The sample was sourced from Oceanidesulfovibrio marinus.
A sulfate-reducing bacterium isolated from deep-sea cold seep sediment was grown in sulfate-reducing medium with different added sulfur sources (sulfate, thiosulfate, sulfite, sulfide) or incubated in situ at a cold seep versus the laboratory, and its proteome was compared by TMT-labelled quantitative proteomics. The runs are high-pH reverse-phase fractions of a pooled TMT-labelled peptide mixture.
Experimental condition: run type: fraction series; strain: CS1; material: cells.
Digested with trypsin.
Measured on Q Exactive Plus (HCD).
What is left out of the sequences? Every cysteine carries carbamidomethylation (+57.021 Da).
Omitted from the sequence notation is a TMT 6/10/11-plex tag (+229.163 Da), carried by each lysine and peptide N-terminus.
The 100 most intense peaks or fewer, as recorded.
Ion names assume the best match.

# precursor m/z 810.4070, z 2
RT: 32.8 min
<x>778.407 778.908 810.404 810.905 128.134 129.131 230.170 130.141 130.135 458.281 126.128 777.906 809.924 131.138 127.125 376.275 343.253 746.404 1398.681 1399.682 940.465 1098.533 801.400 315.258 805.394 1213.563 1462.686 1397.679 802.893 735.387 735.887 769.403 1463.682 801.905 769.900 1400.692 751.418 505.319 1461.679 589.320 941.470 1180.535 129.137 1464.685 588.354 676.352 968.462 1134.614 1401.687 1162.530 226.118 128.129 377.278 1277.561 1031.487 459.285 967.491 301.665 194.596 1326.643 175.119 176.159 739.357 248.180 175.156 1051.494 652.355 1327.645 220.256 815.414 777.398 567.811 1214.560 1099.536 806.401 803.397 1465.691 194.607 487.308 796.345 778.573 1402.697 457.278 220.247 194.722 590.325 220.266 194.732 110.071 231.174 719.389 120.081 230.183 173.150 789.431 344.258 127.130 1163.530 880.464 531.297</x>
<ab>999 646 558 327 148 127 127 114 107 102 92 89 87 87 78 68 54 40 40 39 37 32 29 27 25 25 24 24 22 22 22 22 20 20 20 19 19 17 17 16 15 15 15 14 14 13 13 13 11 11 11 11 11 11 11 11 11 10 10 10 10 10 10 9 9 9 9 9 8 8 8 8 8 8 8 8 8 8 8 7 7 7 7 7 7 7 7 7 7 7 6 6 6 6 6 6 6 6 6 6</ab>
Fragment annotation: 126.13 reporter ion, 127.13 reporter ion, 127.13 reporter ion, 128.13 reporter ion, 128.13 reporter ion, 129.13 reporter ion, 129.14 reporter ion, 130.14 reporter ion, 130.14 reporter ion, 131.14 reporter ion, 230.17 intact tag, 231.17 intact tag isotope, 315.26 a1, 343.25 b1, 344.26 b1 isotope, 376.28 y1, 377.28 y1 isotope, 458.28 b2, 459.29 b2 isotope, 487.31 y2-H2O, 505.32 y2, 588.35 y3-CH4SO, 589.32 b3, 590.33 b3 isotope, 652.36 y3, 676.35 b4, 751.42 y4-CH4SO, 777.40 a5, 778.41 p-CH4SO^2, 778.91 p-CH4SO^2 isotope, 801.40 p-H2O^2, 801.91 p-H2O^2 isotope, 805.39 b5, 806.40 b5 isotope, 810.40 p^2, 810.91 p^2 isotope, 815.41 y4, 880.46 y5-CH4SO, 940.47 a6, 941.47 a6 isotope, 967.49 y6-CH4SO, 968.46 b6, 1031.49 y6, 1051.49 b7-CH4SO, 1098.53 y7-CH4SO, 1099.54 y7-CH4SO isotope, 1162.53 y7, 1163.53 y7 isotope, 1180.54 b8-CH4SO, 1213.56 y8-CH4SO, 1214.56 y8-CH4SO isotope, 1277.56 y8
Peptide call: LDMSEYM[+15.9949]EK
Probability correct: 0.99
PTMs: oxidation on M7
Calculated mass: 1618.7988 Da
Error: +0.4 ppm
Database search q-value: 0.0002
From protein: Chaperone protein ClpB (clpB, A0ABX6NDD3)
Species: Oceanidesulfovibrio marinus